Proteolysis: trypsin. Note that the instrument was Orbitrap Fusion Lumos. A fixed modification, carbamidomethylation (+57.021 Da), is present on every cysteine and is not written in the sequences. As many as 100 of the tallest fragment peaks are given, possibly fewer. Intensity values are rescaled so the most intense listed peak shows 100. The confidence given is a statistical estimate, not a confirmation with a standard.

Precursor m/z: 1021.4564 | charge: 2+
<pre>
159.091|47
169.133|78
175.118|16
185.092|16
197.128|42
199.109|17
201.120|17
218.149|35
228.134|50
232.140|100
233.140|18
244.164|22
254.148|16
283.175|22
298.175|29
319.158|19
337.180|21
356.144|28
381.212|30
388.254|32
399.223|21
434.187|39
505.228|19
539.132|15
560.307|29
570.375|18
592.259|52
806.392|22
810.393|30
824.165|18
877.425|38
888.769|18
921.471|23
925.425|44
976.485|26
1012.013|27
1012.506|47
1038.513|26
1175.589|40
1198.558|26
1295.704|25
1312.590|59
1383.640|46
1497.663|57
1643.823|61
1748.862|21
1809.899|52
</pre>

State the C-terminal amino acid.
Residue: lysine (K).

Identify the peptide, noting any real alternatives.
GIGMWNANCLDYSGDAVAK
Posterior probability: 99%

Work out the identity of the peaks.
159.091: immonium W, 201.120: y2-NH3+, 218.149: y2+, 228.134: b3+, 388.254: y4+, 560.307: y6+, 810.393: y8+, 925.425: y9+, 1038.513: y10+, 1198.558: y11+, 1312.590: y12+, 1383.640: y13+, 1497.663: y14+